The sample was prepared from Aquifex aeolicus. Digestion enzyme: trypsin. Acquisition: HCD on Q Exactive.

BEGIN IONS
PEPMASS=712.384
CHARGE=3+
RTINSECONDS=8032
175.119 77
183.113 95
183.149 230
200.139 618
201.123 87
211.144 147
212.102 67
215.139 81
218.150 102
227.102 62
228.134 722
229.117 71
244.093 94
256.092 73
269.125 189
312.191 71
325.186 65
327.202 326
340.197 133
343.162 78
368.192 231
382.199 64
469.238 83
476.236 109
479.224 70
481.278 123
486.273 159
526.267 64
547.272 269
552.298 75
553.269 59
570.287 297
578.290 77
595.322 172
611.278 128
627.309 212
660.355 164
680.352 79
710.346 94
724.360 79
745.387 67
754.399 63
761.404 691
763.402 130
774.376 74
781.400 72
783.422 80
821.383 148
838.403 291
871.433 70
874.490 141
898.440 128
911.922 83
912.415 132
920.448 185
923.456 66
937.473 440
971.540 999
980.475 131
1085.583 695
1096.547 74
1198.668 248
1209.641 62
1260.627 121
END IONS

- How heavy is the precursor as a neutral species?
  It comes to 2134.130 Da, via (m/z − 1.00728) × 3.

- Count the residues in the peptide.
  Residues: 20.

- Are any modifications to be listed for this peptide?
  Negative.

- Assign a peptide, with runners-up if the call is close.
  NLVNEPGNVINPITLAEEAK
Probability: 0.99
Competing matches: n/a

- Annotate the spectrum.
  971.540: y(9); 228.134: b(2); 1085.583: y(10); 761.404: y(7); 200.139: a(2); 937.473: b(9); 327.202: b(3); 570.287: b(5); 838.403: b(8); 547.272: y(5); 1198.668: y(11); 368.192: internal PGNV; 183.149: internal PI-CO; 269.125: internal PGN; 920.448: b(9)-NH3; 595.322: internal PGNVIN; 660.355: y(6); 486.273: y(9)++; 821.383: b(8)-NH3; 211.144: internal PI; 874.490: y(8); 481.278: internal PGNVI; 476.236: y(4); 218.150: y(2); 244.093: internal NE; 201.123: y(2)-NH3; 215.139: internal IT; 783.422: y(15)++; 724.360: b(7); 343.162: internal VNE; 312.191: internal PIT; 212.102: internal NP; 325.186: internal INP; 227.102: internal EP
Looks chimeric with: HIMGIQTLEPEDEC(cam)LVGHMFYVAR, charge 4, m/z 712.09; its peaks: 175.119: y(1); 552.298: b(5); 680.352: b(6); 781.400: b(7); 923.456: y(7); 980.475: y(8)